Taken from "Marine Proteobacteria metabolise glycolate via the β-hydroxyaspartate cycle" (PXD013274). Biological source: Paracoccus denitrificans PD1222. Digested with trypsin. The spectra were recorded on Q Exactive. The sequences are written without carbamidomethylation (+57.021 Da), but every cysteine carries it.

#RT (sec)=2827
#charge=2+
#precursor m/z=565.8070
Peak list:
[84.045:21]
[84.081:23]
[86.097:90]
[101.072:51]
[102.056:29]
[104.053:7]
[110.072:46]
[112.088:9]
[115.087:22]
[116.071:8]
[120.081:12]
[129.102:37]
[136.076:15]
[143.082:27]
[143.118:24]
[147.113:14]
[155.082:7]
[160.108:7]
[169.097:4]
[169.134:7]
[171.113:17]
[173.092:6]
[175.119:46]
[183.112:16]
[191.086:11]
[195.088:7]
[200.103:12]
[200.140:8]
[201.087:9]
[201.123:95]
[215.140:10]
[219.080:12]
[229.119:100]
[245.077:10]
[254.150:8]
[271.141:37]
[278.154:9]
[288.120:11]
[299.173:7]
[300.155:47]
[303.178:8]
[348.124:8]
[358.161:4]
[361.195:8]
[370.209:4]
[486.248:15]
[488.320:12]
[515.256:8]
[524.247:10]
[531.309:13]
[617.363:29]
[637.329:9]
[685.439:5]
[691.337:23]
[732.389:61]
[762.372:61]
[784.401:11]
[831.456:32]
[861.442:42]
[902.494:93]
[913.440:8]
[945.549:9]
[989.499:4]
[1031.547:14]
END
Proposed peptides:
1. VEAVDELTVR, probability 99%
Mods: none
Molecular formula: C48H83N13O18
Theoretical neutral mass: 1129.5979 Da
Precursor mass error: +1.4 ppm
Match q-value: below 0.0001
Observed mass: 1129.599 Da
Marked peaks:
ion	m/z
b2	229.119
a2	201.123
y8	902.494
imm. L/I	86.097
y6	732.389
b3	300.155
y1	175.119
y7	831.456
imm. E	102.056
y5	617.363
int. AV-CO	143.118
imm. E-H2O	84.045
int. AV	171.113
y9	1031.547
y4	488.320
int. DE	245.077
int. LT	215.140
int. EA	201.087
imm. R-NH3	112.088
int. EA-CO	173.092
int. DEL	358.161
Probable co-eluting peptide: AAQVACGIWR (2+), giving b2 143.082, b3 271.141, b4 370.209, y5 691.337, y6 762.372, y7 861.442, y8 989.499